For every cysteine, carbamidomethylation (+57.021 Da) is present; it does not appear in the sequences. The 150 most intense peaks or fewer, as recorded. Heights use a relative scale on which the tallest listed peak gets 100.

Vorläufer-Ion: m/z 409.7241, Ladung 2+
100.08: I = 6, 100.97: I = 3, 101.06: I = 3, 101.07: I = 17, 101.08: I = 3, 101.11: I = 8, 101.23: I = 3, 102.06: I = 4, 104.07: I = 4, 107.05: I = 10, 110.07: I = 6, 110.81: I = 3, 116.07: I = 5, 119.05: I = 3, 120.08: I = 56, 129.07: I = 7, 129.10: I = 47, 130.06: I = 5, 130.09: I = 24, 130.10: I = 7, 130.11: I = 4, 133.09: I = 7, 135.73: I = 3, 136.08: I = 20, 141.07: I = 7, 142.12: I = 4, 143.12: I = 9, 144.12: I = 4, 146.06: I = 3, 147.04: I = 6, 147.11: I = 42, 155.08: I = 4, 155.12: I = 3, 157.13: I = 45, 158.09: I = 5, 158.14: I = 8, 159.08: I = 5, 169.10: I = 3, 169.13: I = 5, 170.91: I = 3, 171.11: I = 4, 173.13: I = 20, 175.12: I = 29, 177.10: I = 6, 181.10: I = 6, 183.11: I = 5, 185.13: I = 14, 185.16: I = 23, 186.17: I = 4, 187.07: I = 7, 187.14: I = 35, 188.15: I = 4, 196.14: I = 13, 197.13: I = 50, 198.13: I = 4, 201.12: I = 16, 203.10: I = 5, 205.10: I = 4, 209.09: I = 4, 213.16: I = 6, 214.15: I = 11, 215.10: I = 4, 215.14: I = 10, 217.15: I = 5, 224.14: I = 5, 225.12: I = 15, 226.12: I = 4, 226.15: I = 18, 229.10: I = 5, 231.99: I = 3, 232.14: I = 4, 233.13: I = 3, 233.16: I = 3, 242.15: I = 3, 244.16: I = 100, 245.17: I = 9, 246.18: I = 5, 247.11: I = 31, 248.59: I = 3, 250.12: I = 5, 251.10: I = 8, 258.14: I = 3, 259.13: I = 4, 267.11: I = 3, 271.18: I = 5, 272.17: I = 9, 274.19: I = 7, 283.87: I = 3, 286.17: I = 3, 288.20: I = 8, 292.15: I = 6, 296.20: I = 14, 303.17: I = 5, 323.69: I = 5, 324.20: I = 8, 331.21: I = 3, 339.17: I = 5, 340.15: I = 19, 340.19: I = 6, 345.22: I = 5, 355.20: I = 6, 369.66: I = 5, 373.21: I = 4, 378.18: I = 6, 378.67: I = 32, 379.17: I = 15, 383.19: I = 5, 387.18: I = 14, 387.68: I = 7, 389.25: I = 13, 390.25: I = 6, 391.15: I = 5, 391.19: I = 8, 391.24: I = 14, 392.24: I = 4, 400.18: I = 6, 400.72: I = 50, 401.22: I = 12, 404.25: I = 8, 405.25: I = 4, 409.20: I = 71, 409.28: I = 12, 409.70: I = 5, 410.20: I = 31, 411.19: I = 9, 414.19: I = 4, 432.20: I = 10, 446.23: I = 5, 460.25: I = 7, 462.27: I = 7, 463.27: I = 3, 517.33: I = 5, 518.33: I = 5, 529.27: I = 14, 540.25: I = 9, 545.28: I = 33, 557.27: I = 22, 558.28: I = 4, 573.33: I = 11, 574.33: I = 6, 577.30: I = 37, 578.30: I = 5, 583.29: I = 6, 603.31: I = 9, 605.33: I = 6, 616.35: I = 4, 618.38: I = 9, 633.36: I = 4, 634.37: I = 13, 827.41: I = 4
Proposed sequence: QLDAFPK - 0.99
Elemental formula: C38H59N9O11; Monoisotopic mass: 817.4334 Da; Precursor mass error: +0.3 ppm; Intensity explained: 32%; Bond coverage: 5 of 6; Source protein: Endoplasmic reticulum vesicle transporter C-terminal domain-containing protein (AXG93_2018s1530, A0A176WFT5); Position in protein: 9-15; Protein's organism: Marchantia polymorpha; Measured neutral mass: 817.434 Da; Residues whose order the peaks leave open: Q1-L2
Assigned peaks: 101.07 = a1; 101.11 = imm(K); 120.08 = imm(F); 129.10 = y1-H2O; 130.09 = y1-NH3; 147.11 = y1; 214.15 = a2; 224.14 = b2-H2O; 225.12 = b2-NH3; 226.15 = y2-H2O; 242.15 = b2; 244.16 = y2; 245.17 = y2 13C; 339.17 = b3-H2O; 340.15 = b3-NH3; 391.24 = y3; 392.24 = y3 13C; 400.72 = prec-H2O++; 401.22 = prec-H2O++ 13C; 462.27 = y4; 463.27 = y4 13C; 557.27 = b5-H2O; 577.30 = y5; 578.30 = y5 13C

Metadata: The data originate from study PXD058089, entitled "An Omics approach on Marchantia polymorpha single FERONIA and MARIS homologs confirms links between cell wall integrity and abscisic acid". Sample species: Marchantia polymorpha. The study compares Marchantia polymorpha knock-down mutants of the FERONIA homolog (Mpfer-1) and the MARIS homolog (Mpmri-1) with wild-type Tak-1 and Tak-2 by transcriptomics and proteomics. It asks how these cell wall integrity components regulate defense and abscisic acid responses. Conditions of this sample: run type: fraction series; material: thallus with rhizoids; pooled conditions: Tak-1, Tak-2, Mpfer-1, Mpmri-1; extract: strong cation exchange fractionation; fraction: SCX fraction 6. The protease used was trypsin. MS2 spectra: HCD, acquired on Q Exactive Plus.